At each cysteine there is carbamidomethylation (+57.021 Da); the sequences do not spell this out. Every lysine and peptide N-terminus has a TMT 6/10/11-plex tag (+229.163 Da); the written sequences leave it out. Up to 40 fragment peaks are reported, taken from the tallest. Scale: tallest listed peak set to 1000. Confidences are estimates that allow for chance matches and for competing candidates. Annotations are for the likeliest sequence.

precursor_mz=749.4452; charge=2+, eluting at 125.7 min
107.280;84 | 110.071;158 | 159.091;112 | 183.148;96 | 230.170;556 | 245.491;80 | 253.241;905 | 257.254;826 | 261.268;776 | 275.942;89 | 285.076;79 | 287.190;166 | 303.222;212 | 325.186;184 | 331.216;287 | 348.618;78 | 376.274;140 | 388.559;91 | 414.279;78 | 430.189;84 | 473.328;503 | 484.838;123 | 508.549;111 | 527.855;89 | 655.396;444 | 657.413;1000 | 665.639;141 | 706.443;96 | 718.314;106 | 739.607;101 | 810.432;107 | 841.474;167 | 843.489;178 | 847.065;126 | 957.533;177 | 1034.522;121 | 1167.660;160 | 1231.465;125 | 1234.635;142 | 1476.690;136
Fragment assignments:
mz,ion
159.091,immonium W
230.170,whole tag
303.222,a1
325.186,PIN internal
331.216,b1
376.274,y1
473.328,y2
655.396,b4
657.413,y4
841.474,b5
843.489,y5
957.533,y6
1167.660,y8
Suggested sequence: TPINWPSPK
Conf.: 99%
PTMs: only the fixed ones; Calculated mass: 1496.8757 Da; Precursor mass error: +0.1 ppm; Source protein: Cilia- and flagella-associated protein 126 (MGAL_10B037626, A0A8B6HJY0); Residues: 222-230; Species: Mytilus galloprovincialis; Residues whose order the peaks leave open: P2-I3, P6-S7

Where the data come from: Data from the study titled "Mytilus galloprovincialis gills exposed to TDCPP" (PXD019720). The analysed material came from Mytilus galloprovincialis. The sample: run type: fraction series; material: gills; mixed conditions: control, solvent control (acetone) and TDCPP 10 µg/L at 7 and 28 days; extract: high pH reversed-phase peptide fraction; fraction: fraction 8. Protease used: trypsin. The instrument used was LTQ Orbitrap Elite.